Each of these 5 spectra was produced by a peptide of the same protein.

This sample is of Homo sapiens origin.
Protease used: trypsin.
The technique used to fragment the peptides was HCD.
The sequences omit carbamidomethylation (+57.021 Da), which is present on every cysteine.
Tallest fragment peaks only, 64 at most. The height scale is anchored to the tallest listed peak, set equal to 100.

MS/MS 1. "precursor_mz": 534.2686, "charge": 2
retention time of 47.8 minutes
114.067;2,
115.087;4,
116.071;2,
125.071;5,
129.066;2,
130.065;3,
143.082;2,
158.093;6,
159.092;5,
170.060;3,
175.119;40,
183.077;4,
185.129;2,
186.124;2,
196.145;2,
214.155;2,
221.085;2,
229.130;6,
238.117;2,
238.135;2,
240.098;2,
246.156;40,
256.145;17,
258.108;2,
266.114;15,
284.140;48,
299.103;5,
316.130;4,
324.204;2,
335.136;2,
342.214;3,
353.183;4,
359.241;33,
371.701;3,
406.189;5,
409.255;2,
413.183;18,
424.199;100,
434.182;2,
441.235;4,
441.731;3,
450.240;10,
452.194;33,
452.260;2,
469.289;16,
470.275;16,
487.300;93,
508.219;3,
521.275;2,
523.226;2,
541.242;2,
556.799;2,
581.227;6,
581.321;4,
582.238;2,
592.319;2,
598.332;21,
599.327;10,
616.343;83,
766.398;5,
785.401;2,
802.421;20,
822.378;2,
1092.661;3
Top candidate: (pyro)-QGPWEQLAR
Chance of being right: 0.99
Competing matches: none
Ion assignments: 158.093: y(1)-NH3, 159.092: immonium W, 175.119: y(1), 185.129: internal-LA, 229.130: y(2)-NH3, 238.117: a(3), 240.098: internal-EQ-H2O, 246.156: y(2), 256.145: internal-PW-CO, 258.108: internal-EQ, 266.114: b(3), 284.140: internal-PW, 316.130: internal-WE, 342.214: y(3)-NH3, 359.241: y(3), 413.183: internal-PWE, 424.199: a(4), 434.182: b(4)-H2O, 441.235: y(7)-H2O 2+, 441.731: y(7)-NH3 2+, 450.240: y(7) 2+, 452.194: b(4), 469.289: y(4)-H2O, 470.275: y(4)-NH3, 487.300: y(4), 541.242: internal-PWEQ, 598.332: y(5)-H2O, 616.343: y(5), 785.401: y(6)-NH3, 802.421: y(6), 822.378: b(7)

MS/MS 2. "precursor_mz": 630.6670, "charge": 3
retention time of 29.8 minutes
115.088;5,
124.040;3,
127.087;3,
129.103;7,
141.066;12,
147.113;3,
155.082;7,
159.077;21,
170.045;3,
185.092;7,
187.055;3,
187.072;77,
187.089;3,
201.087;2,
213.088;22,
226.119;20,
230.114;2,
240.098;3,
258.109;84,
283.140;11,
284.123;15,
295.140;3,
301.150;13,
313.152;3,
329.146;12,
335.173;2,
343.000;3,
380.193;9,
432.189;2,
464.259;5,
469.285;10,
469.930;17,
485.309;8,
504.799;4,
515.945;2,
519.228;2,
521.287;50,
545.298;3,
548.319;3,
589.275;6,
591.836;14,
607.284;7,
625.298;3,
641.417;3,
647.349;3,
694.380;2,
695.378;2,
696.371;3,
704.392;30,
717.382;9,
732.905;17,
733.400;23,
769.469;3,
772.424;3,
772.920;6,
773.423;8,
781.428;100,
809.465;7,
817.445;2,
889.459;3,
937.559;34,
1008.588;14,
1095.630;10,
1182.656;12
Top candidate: GEAAPGPQSSAPAQRPQLK
Chance of being right: 0.99
Competing matches: none
Ion assignments: 127.087: internal-PG-CO, 129.103: y(1)-H2O, 147.113: y(1), 155.082: internal-PG, 159.077: a(2), 187.072: b(2), 201.087: internal-EA, 226.119: internal-PQ, 230.114: a(3), 240.098: b(3)-H2O, 258.109: b(3), 283.140: internal-GPQ, 295.140: internal-PQS-H2O, 301.150: a(4), 313.152: internal-PQS, 329.146: b(4), 380.193: internal-PGPQ, 469.285: y(8) 2+, 485.309: y(4), 504.799: y(9) 2+, 548.319: y(10) 2+, 591.836: y(11) 2+, 641.417: y(5), 647.349: y(12)-NH3 2+, 704.392: y(13) 2+, 732.905: y(14) 2+, 733.400: y(14) 2+ 13C, 769.469: y(6), 772.424: y(15)-H2O 2+, 772.920: y(15)-NH3 2+, 773.423: y(15)-NH3 2+ 13C, 781.428: y(15) 2+, 937.559: y(8), 1008.588: y(9), 1095.630: y(10), 1182.656: y(11)

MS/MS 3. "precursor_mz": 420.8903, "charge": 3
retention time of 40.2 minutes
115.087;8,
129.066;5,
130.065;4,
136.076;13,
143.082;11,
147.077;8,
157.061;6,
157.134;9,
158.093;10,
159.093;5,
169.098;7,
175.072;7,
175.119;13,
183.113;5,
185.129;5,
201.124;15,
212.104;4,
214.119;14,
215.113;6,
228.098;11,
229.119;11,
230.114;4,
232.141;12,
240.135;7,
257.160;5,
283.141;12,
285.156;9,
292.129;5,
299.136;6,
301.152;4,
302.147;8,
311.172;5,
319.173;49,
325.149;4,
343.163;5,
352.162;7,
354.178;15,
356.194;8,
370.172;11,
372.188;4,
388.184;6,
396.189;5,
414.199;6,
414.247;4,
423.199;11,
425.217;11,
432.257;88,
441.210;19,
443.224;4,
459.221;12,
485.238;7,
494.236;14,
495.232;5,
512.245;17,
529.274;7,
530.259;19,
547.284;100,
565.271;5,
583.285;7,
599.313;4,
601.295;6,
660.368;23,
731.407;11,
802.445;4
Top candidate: SSAAAAAALDLSGR
Chance of being right: 0.99
Competing matches: none
Ion assignments: 115.087: internal-AA-CO, 143.082: internal-AA, 147.077: a(2), 157.061: b(2)-H2O, 157.134: internal-AL-CO, 158.093: y(1)-NH3, 175.072: b(2), 175.119: y(1), 183.113: internal-LS-H2O, 185.129: internal-AL, 201.124: internal-LS, 212.104: internal-SAA-H2O, 214.119: internal-AAA, 215.113: y(2)-NH3, 228.098: b(3)-H2O, 229.119: internal-LD, 230.114: internal-SAA, 232.141: y(2), 285.156: internal-AAAA, 299.136: b(4)-H2O, 301.152: internal-SAAA, 302.147: y(3)-NH3, 319.173: y(3), 370.172: b(5)-H2O, 388.184: b(5), 414.247: y(4)-H2O, 432.257: y(4), 441.210: b(6)-H2O, 459.221: b(6), 512.245: b(7)-H2O, 529.274: y(5)-H2O, 530.259: b(7), 547.284: y(5), 583.285: b(8)-H2O, 601.295: b(8), 660.368: y(6), 731.407: y(7), 802.445: y(8)

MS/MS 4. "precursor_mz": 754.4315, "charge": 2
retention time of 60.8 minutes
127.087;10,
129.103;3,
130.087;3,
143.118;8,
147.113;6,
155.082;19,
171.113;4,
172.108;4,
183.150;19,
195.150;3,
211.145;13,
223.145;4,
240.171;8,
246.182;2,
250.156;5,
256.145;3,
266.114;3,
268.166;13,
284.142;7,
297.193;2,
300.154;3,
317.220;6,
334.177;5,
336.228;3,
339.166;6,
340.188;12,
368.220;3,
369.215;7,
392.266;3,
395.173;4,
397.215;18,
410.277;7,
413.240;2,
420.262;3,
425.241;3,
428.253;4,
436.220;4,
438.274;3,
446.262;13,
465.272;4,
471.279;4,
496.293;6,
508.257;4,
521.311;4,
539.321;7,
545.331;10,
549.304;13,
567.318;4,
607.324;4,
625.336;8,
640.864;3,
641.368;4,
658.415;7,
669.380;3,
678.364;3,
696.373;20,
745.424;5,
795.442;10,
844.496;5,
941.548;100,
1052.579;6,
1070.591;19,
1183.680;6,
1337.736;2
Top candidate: GLGPLEPWLVEAVK
Chance of being right: 0.99
Competing matches: none
Ion assignments: 127.087: internal-GP-CO, 129.103: y(1)-H2O, 130.087: y(1)-NH3, 143.118: a(2), 147.113: y(1), 155.082: internal-GP, 171.113: b(2), 183.150: internal-PL-CO, 211.145: internal-PL, 246.182: y(2), 256.145: internal-PW-CO, 268.166: internal-LGP, 284.142: internal-PW, 300.154: internal-VEA, 317.220: y(3), 340.188: internal-PLE, 410.277: a(5), 413.240: internal-LVEA, 420.262: b(5)-H2O, 428.253: y(4)-H2O, 438.274: b(5), 446.262: y(4), 471.279: y(8) 2+, 496.293: internal-PWLV, 539.321: a(6), 545.331: y(5), 549.304: b(6)-H2O, 567.318: b(6), 625.336: internal-PWLVE, 640.864: y(11) 2+, 641.368: y(11) 2+ 13C, 658.415: y(6), 669.380: y(12) 2+, 696.373: internal-PWLVEA, 745.424: precursor-H2O 2+, 844.496: y(7), 941.548: y(8), 1052.579: y(9)-H2O, 1070.591: y(9), 1183.680: y(10)

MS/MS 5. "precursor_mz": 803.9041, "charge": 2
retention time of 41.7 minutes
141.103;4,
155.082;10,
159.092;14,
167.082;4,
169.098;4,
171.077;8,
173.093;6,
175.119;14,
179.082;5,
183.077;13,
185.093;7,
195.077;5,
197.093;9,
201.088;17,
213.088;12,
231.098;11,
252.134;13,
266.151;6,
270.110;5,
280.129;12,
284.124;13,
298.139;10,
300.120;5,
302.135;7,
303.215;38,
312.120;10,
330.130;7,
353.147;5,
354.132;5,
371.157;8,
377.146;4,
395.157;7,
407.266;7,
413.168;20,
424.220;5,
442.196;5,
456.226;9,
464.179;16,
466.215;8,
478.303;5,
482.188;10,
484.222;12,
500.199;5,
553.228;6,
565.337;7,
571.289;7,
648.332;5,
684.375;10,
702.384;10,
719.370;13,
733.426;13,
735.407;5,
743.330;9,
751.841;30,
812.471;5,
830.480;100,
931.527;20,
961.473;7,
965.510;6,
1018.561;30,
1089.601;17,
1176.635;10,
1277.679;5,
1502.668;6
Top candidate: EAETSASTPPASAFLK
Chance of being right: 0.99
Competing matches: none
Ion assignments: 141.103: internal-PA-CO, 169.098: internal-PA, 173.093: a(2), 183.077: b(2)-H2O, 201.088: b(2), 213.088: internal-ET-H2O, 231.098: internal-ET, 266.151: internal-PPA, 302.135: a(3), 312.120: b(3)-H2O, 330.130: b(3), 407.266: y(3), 413.168: b(4)-H2O, 424.220: internal-PPASA, 478.303: y(4), 500.199: b(5)-H2O, 565.337: y(5), 571.289: internal-PPASAF, 733.426: y(7), 812.471: y(8)-H2O, 830.480: y(8), 931.527: y(9), 1018.561: y(10), 1089.601: y(11), 1176.635: y(12), 1277.679: y(13)

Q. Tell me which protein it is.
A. Protein phosphatase 1 regulatory subunit 15A (PPP1R15A, O75807).

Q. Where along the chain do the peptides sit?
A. GLGPLEPWLVEAVK (38-51), GEAAPGPQSSAPAQRPQLK (282-300), EAETSASTPPASAFLK (415-430), QGPWEQLAR (579-587), SSAAAAAALDLSGR (659-672).

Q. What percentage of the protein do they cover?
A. The covered part amounts to 72 of 674 residues (11%).